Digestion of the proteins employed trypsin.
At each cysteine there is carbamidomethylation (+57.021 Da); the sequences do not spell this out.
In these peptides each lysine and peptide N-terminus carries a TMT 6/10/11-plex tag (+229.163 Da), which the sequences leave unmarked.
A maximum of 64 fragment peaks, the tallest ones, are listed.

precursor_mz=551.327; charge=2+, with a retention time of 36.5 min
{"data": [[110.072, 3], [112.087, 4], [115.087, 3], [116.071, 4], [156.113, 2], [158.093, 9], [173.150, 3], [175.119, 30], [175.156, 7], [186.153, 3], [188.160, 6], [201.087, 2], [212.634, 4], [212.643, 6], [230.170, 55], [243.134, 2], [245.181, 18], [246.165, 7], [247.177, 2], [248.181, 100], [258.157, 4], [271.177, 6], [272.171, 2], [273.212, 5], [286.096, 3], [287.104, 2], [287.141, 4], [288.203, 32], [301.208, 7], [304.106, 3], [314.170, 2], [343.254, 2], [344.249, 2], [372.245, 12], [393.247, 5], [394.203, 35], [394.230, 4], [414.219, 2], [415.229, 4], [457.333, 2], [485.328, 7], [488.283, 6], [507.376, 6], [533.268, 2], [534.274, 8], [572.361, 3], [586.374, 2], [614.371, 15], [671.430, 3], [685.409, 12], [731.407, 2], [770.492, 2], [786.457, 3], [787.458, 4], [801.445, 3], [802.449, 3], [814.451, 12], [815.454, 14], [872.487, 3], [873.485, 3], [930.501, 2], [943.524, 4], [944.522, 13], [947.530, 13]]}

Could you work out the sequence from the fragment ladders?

A precursor at m/z 551.327 with charge 2+ means a neutral mass of 1100.639 Da.

y ladder from the C-terminus, baseline water + proton = 19.018:
y1 175.119: +156.101 = R
y2 288.203: +113.084 = L/I
y4 488.283: +200.080 = a gap that fits A + E (order open)
y 801.445: +313.162 = a stretch of undetermined residues
Gap from the last y ion to MH+: 300.20 = A with the terminal +229.16

b series read N-terminus first; origin at a proton (1.007):
b1 301.208: +300.201 = A with the terminal +229.16
b2 372.245: +71.037 = A
b3 485.328: +113.083 = L/I
b4 614.371: +129.043 = E
b5 685.409: +71.038 = A
b6 814.451: +129.042 = E
Gap between the last b ion and the whole peptide (MH+, less water): 269.19 = a gap that fits L/I + R (order open)

For the matched peptide, AAIEAEIR, the calculated mass is 1100.639 Da. These steps cannot tell L from I.

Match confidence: very strong, 99%
Identified fragments: 112.087 (imm R-NH3), 158.093 (y1-NH3), 175.119 (y1), 230.170 (intact tag), 271.177 (y2-NH3), 273.212 (a1), 288.203 (y2), 301.208 (b1), 314.170 (AIE internal), 344.249 (a2), 372.245 (b2), 457.333 (a3), 485.328 (b3), 488.283 (y4), 586.374 (a4), 614.371 (b4), 685.409 (b5), 786.457 (a6), 801.445 (y7), 814.451 (b6)